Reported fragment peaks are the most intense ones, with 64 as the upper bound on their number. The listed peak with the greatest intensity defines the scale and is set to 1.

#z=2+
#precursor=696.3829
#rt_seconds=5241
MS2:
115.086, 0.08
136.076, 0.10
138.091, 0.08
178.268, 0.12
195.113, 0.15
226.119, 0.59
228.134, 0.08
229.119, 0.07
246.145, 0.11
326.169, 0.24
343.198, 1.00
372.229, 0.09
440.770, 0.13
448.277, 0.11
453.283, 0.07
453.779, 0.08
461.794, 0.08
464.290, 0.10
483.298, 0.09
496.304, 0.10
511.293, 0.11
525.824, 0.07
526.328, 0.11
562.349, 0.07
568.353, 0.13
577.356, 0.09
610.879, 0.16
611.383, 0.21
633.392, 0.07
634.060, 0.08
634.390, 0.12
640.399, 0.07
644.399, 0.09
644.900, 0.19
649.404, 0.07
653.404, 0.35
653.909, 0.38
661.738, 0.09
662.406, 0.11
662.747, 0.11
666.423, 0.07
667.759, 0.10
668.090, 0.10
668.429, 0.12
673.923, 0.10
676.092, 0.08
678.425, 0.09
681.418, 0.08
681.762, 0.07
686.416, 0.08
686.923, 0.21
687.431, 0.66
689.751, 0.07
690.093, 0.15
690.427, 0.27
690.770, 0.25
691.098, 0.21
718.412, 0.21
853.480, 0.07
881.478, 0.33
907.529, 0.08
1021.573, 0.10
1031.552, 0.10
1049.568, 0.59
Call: KLEFSIYPAPQV 90%
Modified residues: none
Molecular formula: C67H102N14O18
Monoisotopic mass: 1390.7497 Da
Precursor mass error: +1.1 ppm
Backbone bonds with an ion: 4 of 11
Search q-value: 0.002
Precursor neutral mass: 1390.751 Da
Peaks accounted for: 246.15 = y2 | 343.20 = y3 | 511.29 = y5 | 718.41 = b6 | 881.48 = b7 | 1049.57 = b9 | 228.13 = y2-18 | 229.12 = y2-17 | 326.17 = y3-17 | 1031.55 = b9-18 | 853.48 = a7 | 1021.57 = a9 | 136.08 = imm(Y)

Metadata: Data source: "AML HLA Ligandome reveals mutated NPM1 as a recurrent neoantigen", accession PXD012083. The sample was obtained from Homo sapiens. Recorded for this sample: clinical group: acute myeloid leukemia; extract: HLA-bound peptides (immunoprecipitation). The peptides were not produced by a protease digestion step. Fragment ions were generated by HCD.